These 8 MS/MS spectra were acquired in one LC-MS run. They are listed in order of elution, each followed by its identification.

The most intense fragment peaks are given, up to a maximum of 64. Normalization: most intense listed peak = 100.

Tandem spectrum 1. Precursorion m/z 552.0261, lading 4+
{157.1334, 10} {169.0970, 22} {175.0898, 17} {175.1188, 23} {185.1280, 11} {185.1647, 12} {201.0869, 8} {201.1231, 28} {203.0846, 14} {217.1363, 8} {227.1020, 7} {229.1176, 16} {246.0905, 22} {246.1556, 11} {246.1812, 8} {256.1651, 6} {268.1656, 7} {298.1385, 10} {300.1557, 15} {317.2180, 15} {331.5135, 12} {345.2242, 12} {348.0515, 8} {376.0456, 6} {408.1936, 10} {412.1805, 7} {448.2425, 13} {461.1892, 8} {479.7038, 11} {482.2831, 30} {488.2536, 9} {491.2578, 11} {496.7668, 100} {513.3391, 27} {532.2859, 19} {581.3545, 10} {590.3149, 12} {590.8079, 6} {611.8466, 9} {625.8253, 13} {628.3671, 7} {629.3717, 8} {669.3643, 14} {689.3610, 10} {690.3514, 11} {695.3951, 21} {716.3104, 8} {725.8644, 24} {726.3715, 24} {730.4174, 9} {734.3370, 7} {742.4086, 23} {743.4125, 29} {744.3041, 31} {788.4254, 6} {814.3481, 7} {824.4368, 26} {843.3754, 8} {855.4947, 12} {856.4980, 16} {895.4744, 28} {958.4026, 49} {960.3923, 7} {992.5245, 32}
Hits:
- GSC[+57.0215]RGPEVDIAAPAENVHVAR - high
Modified residues: carbamidomethylation on C3
Mass error: -0.2 ppm
Cleavages seen: 14 of 20
Residues the ladder does not order: G1-R4, G5-E7, I10-A11
Ion assignments: 496.7668 (y9++), 958.4026 (b9), 992.5245 (y9), 744.3041 (b7), 482.2831 (y4), 895.4744 (y8), 201.1231 (internal EV-CO), 824.4368 (y7), 175.1188 (y1), 169.0970 (internal AP), 695.3951 (y6), 532.2859 (y10++), 229.1176 (internal EV), 300.1557 (internal DIA), 448.2425 (y8++), 345.2242 (y3), 331.5135 (y9+++), 246.1556 (y2), 185.1280 (internal IA), 479.7038 (b9++), 157.1334 (internal IA-CO), 298.1385 (internal PAE), 581.3545 (y5), 488.2536 (y9-NH3++), 843.3754 (b8), 716.3104 (a7), 461.1892 (b4), 201.0869 (internal AE), 227.1020 (internal PE), 412.1805 (internal PAEN), 256.1651 (internal IAA)

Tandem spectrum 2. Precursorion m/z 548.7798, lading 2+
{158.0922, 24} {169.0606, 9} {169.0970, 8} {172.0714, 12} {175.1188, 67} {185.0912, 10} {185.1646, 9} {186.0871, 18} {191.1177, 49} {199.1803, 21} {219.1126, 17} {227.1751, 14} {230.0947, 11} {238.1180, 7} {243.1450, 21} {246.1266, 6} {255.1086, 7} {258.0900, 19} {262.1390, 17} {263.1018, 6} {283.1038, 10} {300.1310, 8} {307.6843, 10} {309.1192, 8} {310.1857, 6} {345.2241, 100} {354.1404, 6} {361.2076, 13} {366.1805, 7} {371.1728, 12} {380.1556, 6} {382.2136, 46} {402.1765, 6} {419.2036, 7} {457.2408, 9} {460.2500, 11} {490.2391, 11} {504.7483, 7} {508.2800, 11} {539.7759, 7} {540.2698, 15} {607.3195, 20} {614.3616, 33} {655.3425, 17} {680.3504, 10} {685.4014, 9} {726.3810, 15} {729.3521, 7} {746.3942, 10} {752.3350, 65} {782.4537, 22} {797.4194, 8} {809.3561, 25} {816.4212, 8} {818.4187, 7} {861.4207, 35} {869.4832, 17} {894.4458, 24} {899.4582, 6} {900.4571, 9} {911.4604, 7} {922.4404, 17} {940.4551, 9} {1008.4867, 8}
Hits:
- AFDRFDGLR - high
Modified residues: none
Mass error: -1.0 ppm
Cleavages seen: 7 of 8
Residues the ladder does not order: A1-F2
Ion assignments: 345.2241 (y3), 175.1188 (y1), 752.3350 (b6), 191.1177 (a2), 382.2136 (y6++), 861.4207 (y7-NH3), 809.3561 (b7), 158.0922 (y1-NH3), 894.4458 (a8), 607.3195 (y5), 219.1126 (b2), 922.4404 (b8), 540.2698 (precursor-NH3++), 490.2391 (b4), 460.2500 (y4), 746.3942 (y6-NH3), 1008.4867 (y8-NH3), 419.2036 (internal FDR), 504.7483 (y8-NH3++), 539.7759 (precursor-H2O++), 263.1018 (internal FD)
Apparently also in the isolation window: ANNAAFFVDK (2+), giving 186.0871 (b2), 262.1390 (y2), 300.1310 (b3), 361.2076 (y3), 655.3425 (y5), 726.3810 (y6), 797.4194 (y7), 911.4604 (y8)

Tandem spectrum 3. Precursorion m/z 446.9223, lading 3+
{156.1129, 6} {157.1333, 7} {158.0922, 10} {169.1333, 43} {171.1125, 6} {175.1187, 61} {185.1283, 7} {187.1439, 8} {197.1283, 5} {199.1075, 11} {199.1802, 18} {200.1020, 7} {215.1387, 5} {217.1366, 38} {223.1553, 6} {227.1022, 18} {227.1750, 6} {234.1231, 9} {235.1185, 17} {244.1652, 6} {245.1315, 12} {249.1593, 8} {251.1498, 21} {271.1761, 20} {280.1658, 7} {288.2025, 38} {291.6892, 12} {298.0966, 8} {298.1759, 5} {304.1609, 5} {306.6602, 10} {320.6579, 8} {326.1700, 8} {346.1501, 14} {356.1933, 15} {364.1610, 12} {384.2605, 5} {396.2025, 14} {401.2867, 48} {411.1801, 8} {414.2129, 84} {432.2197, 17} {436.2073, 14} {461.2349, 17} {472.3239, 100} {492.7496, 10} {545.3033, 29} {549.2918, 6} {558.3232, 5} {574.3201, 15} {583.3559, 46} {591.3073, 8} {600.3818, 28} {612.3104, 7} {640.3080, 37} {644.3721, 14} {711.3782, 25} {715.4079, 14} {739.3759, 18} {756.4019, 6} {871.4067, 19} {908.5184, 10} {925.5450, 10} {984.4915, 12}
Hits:
- YLHPEVQALIR - high
Modified residues: none
Mass error: -0.4 ppm
Cleavages seen: 7 of 10
Residues the ladder does not order: Y1-H3, P4-E5
Ion assignments: 472.3239 (y4), 414.2129 (b3), 175.1187 (y1), 401.2867 (y3), 583.3559 (y5-NH3), 288.2025 (y2), 640.3080 (b5), 600.3818 (y5), 711.3782 (a6), 251.1498 (internal LH), 271.1761 (y2-NH3), 739.3759 (b6), 227.1022 (internal PE), 199.1802 (internal LI-CO), 235.1185 (internal HP), 346.1501 (internal HPE-H2O), 396.2025 (b3-H2O), 364.1610 (internal HPE), 199.1075 (internal PE-CO), 158.0922 (y1-NH3), 908.5184 (y8-NH3), 925.5450 (y8), 320.6579 (b5++), 249.1593 (a2), 326.1700 (internal PEV), 185.1283 (internal AL), 612.3104 (a5), 157.1333 (internal AL-CO), 200.1020 (internal QA), 227.1750 (internal LI), 223.1553 (internal LH-CO), 384.2605 (y3-NH3)
Apparently also in the isolation window: LTNPTVAVLQER (3+), giving 215.1387 (b2), 304.1609 (y2), 432.2197 (y3), 545.3033 (y4), 644.3721 (y5), 715.4079 (y6)

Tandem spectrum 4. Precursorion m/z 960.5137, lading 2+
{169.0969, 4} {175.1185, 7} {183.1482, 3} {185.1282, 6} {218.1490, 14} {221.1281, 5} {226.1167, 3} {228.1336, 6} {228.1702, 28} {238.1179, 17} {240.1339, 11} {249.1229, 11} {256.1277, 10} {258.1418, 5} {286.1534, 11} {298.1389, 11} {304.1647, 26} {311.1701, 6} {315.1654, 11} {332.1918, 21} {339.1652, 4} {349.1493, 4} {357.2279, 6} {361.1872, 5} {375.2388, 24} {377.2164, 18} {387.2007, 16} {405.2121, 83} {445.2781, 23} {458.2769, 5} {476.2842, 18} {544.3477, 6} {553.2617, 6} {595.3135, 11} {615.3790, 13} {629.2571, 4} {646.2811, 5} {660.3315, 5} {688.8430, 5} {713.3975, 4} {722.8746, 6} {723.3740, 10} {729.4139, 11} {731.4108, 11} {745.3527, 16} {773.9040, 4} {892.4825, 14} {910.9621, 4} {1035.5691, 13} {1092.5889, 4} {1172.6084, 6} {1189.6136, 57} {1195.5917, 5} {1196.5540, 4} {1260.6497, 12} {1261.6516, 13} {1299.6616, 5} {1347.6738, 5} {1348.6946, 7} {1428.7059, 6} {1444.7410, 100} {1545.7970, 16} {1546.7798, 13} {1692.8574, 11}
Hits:
- VKFTPSAPAEYNAVLNAK - high
Modified residues: none
Mass error: -1.3 ppm
Cleavages seen: 14 of 17
Residues the ladder does not order: V1-K2, A9-E10, A17-K18
Ion assignments: 1444.7410 (y14), 1189.6136 (y11), 228.1702 (b2), 375.2388 (b3), 445.2781 (y4), 332.1918 (y3), 476.2842 (b4), 377.2164 (internal KFT), 238.1179 (internal PSA-H2O), 1545.7970 (y15), 218.1490 (y2), 892.4825 (y8), 615.3790 (y6), 1261.6516 (y12 iso1), 1260.6497 (y12), 1692.8574 (y16), 315.1654 (y3-NH3), 249.1229 (internal FT), 729.4139 (y7), 731.4108 (b7), 240.1339 (internal APA), 298.1389 (internal PAE), 595.3135 (y11++), 723.3740 (y14++ iso1), 256.1277 (internal PSA), 544.3477 (y5), 722.8746 (y14++), 357.2279 (b3-H2O), 1172.6084 (y11-NH3), 228.1336 (internal LN), 553.2617 (internal PSAPAE), 458.2769 (b4-H2O), 221.1281 (internal FT-CO), 646.2811 (internal PAEYNA), 688.8430 (b13++), 1347.6738 (y13), 169.0969 (internal AP), 1092.5889 (y10), 349.1493 (internal YNA), 713.3975 (b7-H2O)

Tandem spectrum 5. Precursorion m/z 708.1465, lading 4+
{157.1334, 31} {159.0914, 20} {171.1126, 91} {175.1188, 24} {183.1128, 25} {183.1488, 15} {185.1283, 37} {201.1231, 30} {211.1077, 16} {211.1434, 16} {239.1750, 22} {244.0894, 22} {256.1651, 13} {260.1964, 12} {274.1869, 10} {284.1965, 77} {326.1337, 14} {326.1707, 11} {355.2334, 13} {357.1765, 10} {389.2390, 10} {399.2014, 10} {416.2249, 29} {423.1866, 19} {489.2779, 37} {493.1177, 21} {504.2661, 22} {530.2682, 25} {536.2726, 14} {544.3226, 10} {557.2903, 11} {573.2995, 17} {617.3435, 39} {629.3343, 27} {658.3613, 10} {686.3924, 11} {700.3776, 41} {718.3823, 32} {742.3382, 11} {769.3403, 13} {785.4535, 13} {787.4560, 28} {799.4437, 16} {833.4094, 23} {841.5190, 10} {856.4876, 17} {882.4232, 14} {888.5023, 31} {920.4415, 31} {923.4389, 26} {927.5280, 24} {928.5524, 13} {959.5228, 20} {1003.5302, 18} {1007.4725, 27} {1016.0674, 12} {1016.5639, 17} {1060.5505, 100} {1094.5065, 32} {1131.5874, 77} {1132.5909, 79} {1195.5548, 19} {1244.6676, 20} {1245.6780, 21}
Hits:
- KIAPGTVAVLEDDNRAPLGLVAVNPGSR - fairly high
Modified residues: none
Mass error: +2.1 ppm
Cleavages seen: 7 of 27
Residues the ladder does not order: K1-G19, P25-S27
Ion assignments: 700.3776 (y7), 416.2249 (y4), 629.3343 (y6), 530.2682 (y5), 175.1188 (y1), 959.5228 (b19++), 1016.5639 (b20++ iso1), 799.4437 (y8), 1016.0674 (b20++), 399.2014 (y4-NH3)
Apparently also in the isolation window: VALAGDTGIIDELK (2+), giving 171.1126 (b2), 260.1964 (y2), 284.1965 (b3), 355.2334 (b4), 389.2390 (y3), 504.2661 (y4), 787.4560 (y7), 888.5023 (y8), 1003.5302 (y9), 1060.5505 (y10), 1131.5874 (y11), 1244.6676 (y12)

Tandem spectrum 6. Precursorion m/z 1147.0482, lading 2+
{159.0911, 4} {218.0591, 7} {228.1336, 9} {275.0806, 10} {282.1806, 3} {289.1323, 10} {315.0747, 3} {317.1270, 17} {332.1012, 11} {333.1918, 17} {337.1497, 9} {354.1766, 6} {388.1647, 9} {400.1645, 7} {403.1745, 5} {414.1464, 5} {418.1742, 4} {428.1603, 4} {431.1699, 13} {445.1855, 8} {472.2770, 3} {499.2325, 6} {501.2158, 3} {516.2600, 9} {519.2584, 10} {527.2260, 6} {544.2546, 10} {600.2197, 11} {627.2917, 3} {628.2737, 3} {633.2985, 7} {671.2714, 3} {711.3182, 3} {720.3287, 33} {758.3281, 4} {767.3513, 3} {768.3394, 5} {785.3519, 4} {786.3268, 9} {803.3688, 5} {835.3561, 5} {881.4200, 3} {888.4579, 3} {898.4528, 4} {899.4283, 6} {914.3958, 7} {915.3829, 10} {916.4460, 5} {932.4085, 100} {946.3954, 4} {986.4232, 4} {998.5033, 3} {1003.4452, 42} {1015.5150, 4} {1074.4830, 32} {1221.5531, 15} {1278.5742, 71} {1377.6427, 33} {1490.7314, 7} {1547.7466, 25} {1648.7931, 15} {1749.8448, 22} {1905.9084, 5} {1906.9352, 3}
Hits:
- LNC[+57.0215]GVTTGLVGFAAPDSNGEWK - high
Modified residues: carbamidomethylation on C3
Mass error: -1.1 ppm
Cleavages seen: 18 of 21
Residues the ladder does not order: L1-N2, G19-E20, W21-K22
Ion assignments: 932.4085 (y8), 1278.5742 (y12), 1003.4452 (y9), 720.3287 (y6), 1377.6427 (y13), 1074.4830 (y10), 1547.7466 (y15), 1749.8448 (y17), 333.1918 (y2), 317.1270 (internal C[+57.0215]GV), 1221.5531 (y11), 1648.7931 (y16), 431.1699 (internal NC[+57.0215]GV), 332.1012 (internal NC[+57.0215]G), 519.2584 (y4), 544.2546 (b5), 275.0806 (internal NC[+57.0215]), 915.3829 (y8-NH3), 228.1336 (b2), 516.2600 (a5), 388.1647 (b3), 445.1855 (b4), 633.2985 (y5), 218.0591 (internal C[+57.0215]G), 914.3958 (y8-H2O), 1490.7314 (y14), 527.2260 (b5-NH3), 899.4283 (b9-NH3), 916.4460 (b9), 835.3561 (y7), 803.3688 (b8), 428.1603 (b4-NH3), 159.0911 (W immonium), 418.1742 (internal C[+57.0215]GVT), 785.3519 (b8-H2O), 986.4232 (y9-NH3), 1015.5150 (b10), 998.5033 (b10-NH3), 628.2737 (b6-NH3), 888.4579 (a9), 627.2917 (b6-H2O)

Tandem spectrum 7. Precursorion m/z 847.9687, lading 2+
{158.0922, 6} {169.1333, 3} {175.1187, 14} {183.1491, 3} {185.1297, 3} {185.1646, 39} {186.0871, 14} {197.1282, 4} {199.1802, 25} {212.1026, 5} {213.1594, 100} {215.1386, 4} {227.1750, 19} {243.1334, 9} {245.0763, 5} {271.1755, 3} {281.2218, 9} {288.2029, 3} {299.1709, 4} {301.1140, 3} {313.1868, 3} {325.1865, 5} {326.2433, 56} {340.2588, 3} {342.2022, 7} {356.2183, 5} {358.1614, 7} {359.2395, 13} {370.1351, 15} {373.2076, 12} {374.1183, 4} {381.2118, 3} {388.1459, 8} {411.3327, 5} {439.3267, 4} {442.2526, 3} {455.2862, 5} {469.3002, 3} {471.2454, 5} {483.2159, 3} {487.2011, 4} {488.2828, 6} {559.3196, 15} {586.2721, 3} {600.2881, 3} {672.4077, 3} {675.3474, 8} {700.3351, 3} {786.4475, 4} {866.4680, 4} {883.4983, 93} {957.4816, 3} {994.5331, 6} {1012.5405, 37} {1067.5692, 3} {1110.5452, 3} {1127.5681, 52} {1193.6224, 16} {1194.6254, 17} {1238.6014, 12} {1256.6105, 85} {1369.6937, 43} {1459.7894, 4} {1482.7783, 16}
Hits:
- VLLIEDEPNIAEAIR - high
Modified residues: none
Mass error: -1.3 ppm
Cleavages seen: 13 of 14
Residues the ladder does not order: V1-L2
Ion assignments: 213.1594 (b2), 883.4983 (y8), 1256.6105 (y11), 326.2433 (b3), 1127.5681 (y10), 1369.6937 (y12), 185.1646 (a2), 1012.5405 (y9), 199.1802 (internal LL-CO), 227.1750 (internal LL), 1482.7783 (y13), 559.3196 (y5), 175.1187 (y1), 359.2395 (y3), 1238.6014 (y11-H2O), 243.1334 (internal IE), 358.1614 (internal IED), 158.0922 (y1-NH3), 488.2828 (y4), 994.5331 (y9-H2O), 471.2454 (internal LIED), 212.1026 (internal PN), 411.3327 (a4), 325.1865 (internal PNI), 356.2183 (internal LIE), 245.0763 (internal ED), 786.4475 (y7), 866.4680 (y8-NH3), 215.1386 (internal IE-CO), 487.2011 (internal IEDE), 299.1709 (internal NIA), 439.3267 (b4), 374.1183 (internal EDE), 271.1755 (y2-NH3), 288.2029 (y2), 672.4077 (y6), 185.1297 (internal IA), 469.3002 (internal LLIE), 442.2526 (y8++), 340.2588 (internal LLI), 1110.5452 (y10-NH3)

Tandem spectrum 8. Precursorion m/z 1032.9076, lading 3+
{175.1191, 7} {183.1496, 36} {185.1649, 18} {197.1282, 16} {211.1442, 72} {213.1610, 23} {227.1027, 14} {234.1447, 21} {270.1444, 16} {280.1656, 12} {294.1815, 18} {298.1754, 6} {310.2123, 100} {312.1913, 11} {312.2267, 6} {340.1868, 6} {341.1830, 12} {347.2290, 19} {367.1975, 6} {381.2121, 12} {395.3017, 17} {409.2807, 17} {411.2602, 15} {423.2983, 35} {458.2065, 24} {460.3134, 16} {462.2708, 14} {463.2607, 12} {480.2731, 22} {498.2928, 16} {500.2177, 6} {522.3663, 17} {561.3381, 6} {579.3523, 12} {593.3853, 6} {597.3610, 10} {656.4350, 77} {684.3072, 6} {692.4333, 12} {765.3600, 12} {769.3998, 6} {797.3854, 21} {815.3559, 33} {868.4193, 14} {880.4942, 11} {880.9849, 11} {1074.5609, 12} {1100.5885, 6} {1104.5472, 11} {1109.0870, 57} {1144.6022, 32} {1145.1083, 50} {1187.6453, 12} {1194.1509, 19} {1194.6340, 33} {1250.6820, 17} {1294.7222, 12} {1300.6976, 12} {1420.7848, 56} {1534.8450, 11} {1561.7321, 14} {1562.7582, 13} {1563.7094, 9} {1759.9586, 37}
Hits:
- VSTPLVIVAPSLC[+57.0215]PEIPFKNYDPVLLSK - fairly high
Modified residues: carbamidomethylation on C13
Mass error: +0.9 ppm
Cleavages seen: 10 of 27
Residues the ladder does not order: V1-L5, I7-V8, P10-C13, P14-I16, P17-D22, P23-V24, S27-K28
Ion assignments: 310.2123 (internal PLV), 656.4350 (y6), 1109.0870 (y19++), 1420.7848 (y12), 1145.1083 (y20++ iso1), 1759.9586 (y15), 423.2983 (internal PLVI), 1144.6022 (y20++), 458.2065 (internal PSLC[+57.0215]), 234.1447 (y2), 347.2290 (y3), 294.1815 (internal TPL-H2O), 522.3663 (internal PLVIV), 1250.6820 (y22++), 498.2928 (b5), 460.3134 (y4), 270.1444 (b3-H2O), 411.2602 (internal TPLV), 280.1656 (internal PSL-H2O), 765.3600 (internal PFKNYD), 692.4333 (b7-H2O), 579.3523 (b6-H2O), 312.1913 (internal TPL), 880.4942 (y15++), 597.3610 (b6), 684.3072 (internal PSLC[+57.0215]PE), 500.2177 (internal LC[+57.0215]PE), 312.2267 (internal VIV), 298.1754 (internal PSL), 340.1868 (internal PEI), 367.1975 (b4-H2O)

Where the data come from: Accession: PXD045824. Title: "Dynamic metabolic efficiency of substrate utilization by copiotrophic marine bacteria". The study covers Alteromonas macleodii and Ruegeria pomeroyi DSS-3. The sample: strain: DSS-3; material: cells; medium: acetate. Digestion: trypsin. What were the spectra measured on? Orbitrap Fusion.